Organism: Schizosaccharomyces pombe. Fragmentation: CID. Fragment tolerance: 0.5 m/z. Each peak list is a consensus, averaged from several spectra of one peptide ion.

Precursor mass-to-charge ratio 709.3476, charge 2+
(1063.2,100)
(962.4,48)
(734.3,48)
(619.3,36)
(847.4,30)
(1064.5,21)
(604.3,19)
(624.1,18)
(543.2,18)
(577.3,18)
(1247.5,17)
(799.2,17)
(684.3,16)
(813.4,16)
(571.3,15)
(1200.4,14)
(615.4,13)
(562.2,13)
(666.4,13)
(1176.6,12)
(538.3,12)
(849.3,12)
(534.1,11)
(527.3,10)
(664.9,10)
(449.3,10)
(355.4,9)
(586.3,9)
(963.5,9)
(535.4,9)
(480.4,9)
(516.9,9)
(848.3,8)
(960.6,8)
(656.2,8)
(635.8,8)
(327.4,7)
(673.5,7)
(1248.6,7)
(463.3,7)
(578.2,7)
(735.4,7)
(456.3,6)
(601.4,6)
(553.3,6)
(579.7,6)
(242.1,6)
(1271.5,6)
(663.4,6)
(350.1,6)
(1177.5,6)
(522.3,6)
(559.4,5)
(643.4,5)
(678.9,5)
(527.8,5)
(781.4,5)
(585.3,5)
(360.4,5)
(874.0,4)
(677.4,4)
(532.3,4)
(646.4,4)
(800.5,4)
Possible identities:
- AVAITDIDPDMEK | very high, 99%
Mods: none
Elemental formula: C60H100N14O23S
Calculated monoisotopic mass: 1416.6806 Da
Taxon: Schizosaccharomyces pombe
Residues whose order the peaks leave open: A1-V2, D10-E12
Explained peaks:
(1063.2,100) "?"
(962.4,48) "y8"
(734.3,48) "y6"
(619.3,36) "y5"
(847.4,30) "y7"
(1064.5,21) "?"
(604.3,19) "?"
(624.1,18) "?"
(543.2,18) "?"
(577.3,18) "?"
(1247.5,17) "y11"
(799.2,17) "?"
(684.3,16) "b7"
(813.4,16) "?"
(571.3,15) "b6"
(1200.4,14) "?"
(615.4,13) "y11-H2O^2"
(562.2,13) "?"
(666.4,13) "b7-H2O"
(1176.6,12) "y10"
(538.3,12) "?"
(849.3,12) "?"
(534.1,11) "?"
(527.3,10) "?"
(664.9,10) "y12-H2O^2"
(449.3,10) "?"
(355.4,9) "b4"
(586.3,9) "?"
(963.5,9) "y8+i"
(535.4,9) "?"
(480.4,9) "?"
(516.9,9) "?"
(848.3,8) "y7+i"
(960.6,8) "?"
(656.2,8) "?"
(635.8,8) "?"
(327.4,7) "?"
(673.5,7) "?"
(1248.6,7) "y11+i"
(463.3,7) "?"
(578.2,7) "?"
(735.4,7) "y6+i"
(456.3,6) "b5"
(601.4,6) "y5-H2O"
(553.3,6) "b6-H2O"
(579.7,6) "?"
(242.1,6) "b3"
(1271.5,6) "b12"
(663.4,6) "?"
(350.1,6) "?"
(1177.5,6) "y10+i"
(522.3,6) "y4"
(559.4,5) "?"
(643.4,5) "?"
(678.9,5) "?"
(527.8,5) "?"
(781.4,5) "b8-H2O"
(585.3,5) "?"
(360.4,5) "?"
(874.0,4) "?"
(677.4,4) "?"
(532.3,4) "y9^2"
(646.4,4) "?"
(800.5,4) "?"